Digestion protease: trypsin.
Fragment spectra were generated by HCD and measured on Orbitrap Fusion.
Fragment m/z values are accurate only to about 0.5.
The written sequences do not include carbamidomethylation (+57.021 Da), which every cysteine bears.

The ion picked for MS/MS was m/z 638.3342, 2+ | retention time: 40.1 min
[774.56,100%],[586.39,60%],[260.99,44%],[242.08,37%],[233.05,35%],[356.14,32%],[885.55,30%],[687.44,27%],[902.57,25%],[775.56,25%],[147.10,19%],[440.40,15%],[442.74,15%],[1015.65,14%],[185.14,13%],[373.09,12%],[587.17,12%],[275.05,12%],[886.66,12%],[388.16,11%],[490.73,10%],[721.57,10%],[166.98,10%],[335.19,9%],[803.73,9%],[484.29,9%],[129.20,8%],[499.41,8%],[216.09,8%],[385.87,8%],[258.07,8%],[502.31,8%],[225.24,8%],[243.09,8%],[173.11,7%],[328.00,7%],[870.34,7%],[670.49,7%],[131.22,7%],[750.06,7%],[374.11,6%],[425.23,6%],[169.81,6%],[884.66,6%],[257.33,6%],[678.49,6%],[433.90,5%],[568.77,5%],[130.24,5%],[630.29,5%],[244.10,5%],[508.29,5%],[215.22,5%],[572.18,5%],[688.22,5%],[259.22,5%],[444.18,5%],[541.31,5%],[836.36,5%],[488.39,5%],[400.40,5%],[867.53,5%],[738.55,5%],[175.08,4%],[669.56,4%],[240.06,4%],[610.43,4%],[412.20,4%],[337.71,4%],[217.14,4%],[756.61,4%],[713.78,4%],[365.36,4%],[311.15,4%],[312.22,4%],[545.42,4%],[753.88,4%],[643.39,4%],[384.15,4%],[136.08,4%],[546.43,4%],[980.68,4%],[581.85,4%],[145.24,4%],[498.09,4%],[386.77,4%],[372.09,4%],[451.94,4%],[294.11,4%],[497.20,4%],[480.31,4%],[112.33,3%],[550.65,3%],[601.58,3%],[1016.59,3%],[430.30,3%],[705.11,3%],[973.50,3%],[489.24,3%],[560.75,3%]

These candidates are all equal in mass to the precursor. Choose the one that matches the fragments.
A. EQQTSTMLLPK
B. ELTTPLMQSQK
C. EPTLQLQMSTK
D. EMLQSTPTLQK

The answer is D. b and y ions that find a matching peak: 5 for A, 5 for B, 3 for C and 15 for D.

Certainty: 0.99
Labelled peaks: 147.10 y1, 275.05 y2, 586.39 y5, 687.44 y6, 774.56 y7, 902.57 y8, 1015.65 y9, 260.99 b2, 502.31 b4, 129.20 y1-H2O, 335.19 y6-H2O^2+, 885.55 y8-NH3, 442.74 y8-H2O^2+, 499.41 y9-H2O^2+, 356.14 b3-H2O, 484.29 b4-H2O, 870.34 b8-H2O, 233.05 a2, 388.16 y3 or y7^2+, 775.56 y7 isotope, 886.66 y8-NH3 isotope, 1016.59 y9 isotope